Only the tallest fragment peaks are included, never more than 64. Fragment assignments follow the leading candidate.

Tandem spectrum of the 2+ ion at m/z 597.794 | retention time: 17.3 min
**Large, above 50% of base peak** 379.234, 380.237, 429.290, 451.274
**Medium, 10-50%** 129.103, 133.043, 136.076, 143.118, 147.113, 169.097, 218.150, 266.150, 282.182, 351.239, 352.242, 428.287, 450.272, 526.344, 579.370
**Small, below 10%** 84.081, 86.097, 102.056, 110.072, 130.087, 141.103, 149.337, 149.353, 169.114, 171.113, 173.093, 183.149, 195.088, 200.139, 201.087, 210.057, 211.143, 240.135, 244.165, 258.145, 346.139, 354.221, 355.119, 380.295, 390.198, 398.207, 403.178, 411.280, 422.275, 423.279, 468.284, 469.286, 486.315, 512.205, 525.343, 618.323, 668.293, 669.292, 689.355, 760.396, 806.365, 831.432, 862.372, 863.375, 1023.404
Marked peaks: y1 +K (147.11) | y5 (618.32) | y6 +A (689.36) | y7 +A (760.40) | y8 +A (831.43) | b2 +EA (201.09) | y1-H2O (129.10) | y1-NH3 (130.09) | b3-H2O (346.14) | a1 (102.06) | a2 (173.09) | immonium K-NH3 (84.08) | immonium Y (136.08)
Likeliest peptide: EAYAAADEARK
Estimated probability: 90%
Mods: none | Share of listed intensity explained: 11% | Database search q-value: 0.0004 | Source protein: Isoform e of Protein pat-12 (pat-12, Q95QA6-5) | Residues: 212-222 | Organism: Caenorhabditis elegans | Precursor neutral mass: 1193.573 Da | Residues whose order the peaks leave open: E1-A2, D7-R10

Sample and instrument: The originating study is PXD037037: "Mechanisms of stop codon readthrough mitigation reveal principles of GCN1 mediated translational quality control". Species in the dataset: Caenorhabditis elegans and Homo sapiens. Protein digestion was performed with trypsin. Spectra were acquired by HCD fragmentation; the instrument was Q Exactive HF.